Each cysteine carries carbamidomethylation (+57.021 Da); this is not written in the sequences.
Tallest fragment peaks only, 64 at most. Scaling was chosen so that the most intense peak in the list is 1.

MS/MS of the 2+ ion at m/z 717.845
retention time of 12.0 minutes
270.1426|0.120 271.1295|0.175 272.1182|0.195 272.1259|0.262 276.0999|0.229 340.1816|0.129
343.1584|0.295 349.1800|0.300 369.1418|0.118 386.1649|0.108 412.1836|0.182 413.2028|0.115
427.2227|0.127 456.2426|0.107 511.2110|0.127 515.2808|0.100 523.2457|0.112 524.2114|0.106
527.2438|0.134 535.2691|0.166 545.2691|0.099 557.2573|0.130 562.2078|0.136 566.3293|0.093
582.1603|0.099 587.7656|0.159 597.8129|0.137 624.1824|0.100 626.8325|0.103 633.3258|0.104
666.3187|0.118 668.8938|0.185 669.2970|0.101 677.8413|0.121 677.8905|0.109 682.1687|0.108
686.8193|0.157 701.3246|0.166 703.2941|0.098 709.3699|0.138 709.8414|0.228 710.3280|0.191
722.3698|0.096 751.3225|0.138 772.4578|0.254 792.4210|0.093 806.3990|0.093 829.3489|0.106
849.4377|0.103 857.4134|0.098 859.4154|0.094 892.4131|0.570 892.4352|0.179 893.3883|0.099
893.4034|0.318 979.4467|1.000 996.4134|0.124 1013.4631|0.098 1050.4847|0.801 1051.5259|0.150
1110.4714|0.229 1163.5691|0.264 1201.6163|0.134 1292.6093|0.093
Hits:
1) AAELASGDSANVSSR (near certain, 99%)
Modified residues: none
Share of listed intensity explained: 32%
Species: Mus musculus
Measured neutral mass: 1433.675 Da
Order not fixed by the main ion series: G7-S9, A10-V12, S13-R15
Identified fragments:
349.1800 y3 +SSR
633.3258 y6 +ANV
892.4131 y9 +GDS
979.4467 y10 +S
1050.4847 y11 +A
1163.5691 y12 +L
1292.6093 y13 +E
272.1259 b3 +AAE
456.2426 b5 +LA
545.2691 y5-17

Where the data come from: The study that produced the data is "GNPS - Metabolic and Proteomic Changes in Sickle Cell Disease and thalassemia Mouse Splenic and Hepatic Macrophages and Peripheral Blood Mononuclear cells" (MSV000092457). Sample source (organism): Mus musculus. Conditions of this sample: material: spleen macrophages; health: beta-thalassemia; genotype: Hbbth3/+ (heterozygous beta1/beta2 globin deletion). Proteins were subjected to digestion with trypsin. Run on timsTOF Pro 2.